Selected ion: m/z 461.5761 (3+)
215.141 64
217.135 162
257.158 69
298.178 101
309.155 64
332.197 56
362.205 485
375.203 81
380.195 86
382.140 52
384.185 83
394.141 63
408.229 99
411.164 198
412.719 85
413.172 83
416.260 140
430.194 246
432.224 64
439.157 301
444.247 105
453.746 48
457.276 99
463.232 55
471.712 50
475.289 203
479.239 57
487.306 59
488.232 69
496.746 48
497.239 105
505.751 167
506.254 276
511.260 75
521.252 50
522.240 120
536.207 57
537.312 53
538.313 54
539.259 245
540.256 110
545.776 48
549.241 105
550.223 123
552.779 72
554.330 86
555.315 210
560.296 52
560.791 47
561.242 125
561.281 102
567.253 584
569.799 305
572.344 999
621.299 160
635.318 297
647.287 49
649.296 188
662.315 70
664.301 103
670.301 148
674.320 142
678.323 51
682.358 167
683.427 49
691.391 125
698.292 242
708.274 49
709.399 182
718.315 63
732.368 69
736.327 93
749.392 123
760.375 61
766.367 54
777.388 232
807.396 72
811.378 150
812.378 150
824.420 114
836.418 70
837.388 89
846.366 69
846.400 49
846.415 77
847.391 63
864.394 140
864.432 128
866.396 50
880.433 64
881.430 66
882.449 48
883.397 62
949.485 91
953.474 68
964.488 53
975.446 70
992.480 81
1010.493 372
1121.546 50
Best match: LMKGEDHPLSQK
Posterior probability: 0.65
Close rivals: LMKGEDHPISQK (prob. 0.35)
Leucine and isoleucine cannot be told apart here.
Precursor neutral mass: 1381.706 Da
Ion assignments for the first candidate: 217.14 a2, 298.18 internal-PLS, 362.21 y3, 412.72 y7++, 430.19 internal-KGED, 439.16 internal-GEDH, 457.28 y4-H2O, 463.23 internal-DHPL, 475.29 y4, 496.75 y9-H2O++, 497.24 y9-NH3++, 505.75 y9++, 511.26 b9++, 545.78 b10-H2O++, 554.33 y5-H2O, 555.32 y5-NH3, 560.79 y10-H2O++, 561.28 y10-NH3++, 569.80 y10++, 572.34 y5, 635.32 y11++, 674.32 b6, 691.39 y6-H2O, 709.40 y6, 807.40 y7-NH3, 811.38 b7, 812.38 b7 isotope, 953.47 y8, 992.48 y9-H2O, 1010.49 y9

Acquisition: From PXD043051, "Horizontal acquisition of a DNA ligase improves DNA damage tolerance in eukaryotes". The sample was prepared from Adineta vaga. Experimental condition: material: whole animal soluble protein extract. Enzyme used for proteolysis: trypsin. Mass spectrometer used: timsTOF Pro.